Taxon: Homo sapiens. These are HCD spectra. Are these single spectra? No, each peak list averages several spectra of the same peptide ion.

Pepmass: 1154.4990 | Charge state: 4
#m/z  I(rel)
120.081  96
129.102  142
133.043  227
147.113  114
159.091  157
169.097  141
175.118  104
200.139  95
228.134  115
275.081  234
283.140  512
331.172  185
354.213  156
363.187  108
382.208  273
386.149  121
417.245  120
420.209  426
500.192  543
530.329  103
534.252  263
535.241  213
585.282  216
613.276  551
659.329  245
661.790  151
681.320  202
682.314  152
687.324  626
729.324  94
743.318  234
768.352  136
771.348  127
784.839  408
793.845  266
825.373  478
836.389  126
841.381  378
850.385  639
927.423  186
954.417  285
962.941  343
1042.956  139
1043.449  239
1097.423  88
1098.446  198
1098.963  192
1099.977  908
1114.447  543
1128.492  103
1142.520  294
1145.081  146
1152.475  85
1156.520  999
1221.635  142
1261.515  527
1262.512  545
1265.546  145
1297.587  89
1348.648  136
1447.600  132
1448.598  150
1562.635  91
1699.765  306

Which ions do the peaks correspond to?
120.081 imm F, 129.102 y_1-H2O, 133.043 imm C(cam), 147.113 y_1, 159.091 imm W, 169.097 int PA, 200.139 int NI-CO, 228.134 int NI, 275.081 int C(cam)N, 283.140 int PAN, 331.172 b_3, 363.187 y_3, 382.208 int PANV, 386.149 int PGAC(cam), 420.209 y_4, 500.192 int PGAC(cam)N, 534.252 y_5, 613.276 int PGAC(cam)NI, 659.329 a_6, 661.790 b_12^2, 681.320 y_6, 682.314 y_6 iso1, 687.324 b_6, 743.318 b_13^2, 768.352 y_7, 771.348 b_21^3, 784.839 b_14-H2O^2, 793.845 b_14^2, 825.373 y_8, 841.381 b_15-H2O^2, 850.385 b_15^2, 927.423 b_17^2, 954.417 y_9, 962.941 b_18^2, 1042.956 b_19^2, 1043.449 b_19^2 iso1, 1097.423 y_10-NH3, 1099.977 b_20^2, 1114.447 y_10, 1128.492 b_10, 1152.475 y_20^2, 1156.520 b_21^2, 1261.515 y_11, 1262.512 y_11 iso1, 1265.546 b_11, 1297.587 b_24^2, 1447.600 y_12, 1448.598 y_12 iso1, 1699.765 b_15

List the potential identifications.
* SSRPC(cam)VPPSC(cam)HGYTLPGAC(cam)NIPANVSNC(cam)NWFC(cam)EGSFNGSEK, 99%

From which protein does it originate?
Keratin, type I cuticular Ha4 (KRT34, O76011), residues 17 to 57 (other genes whose proteins hold it: 1).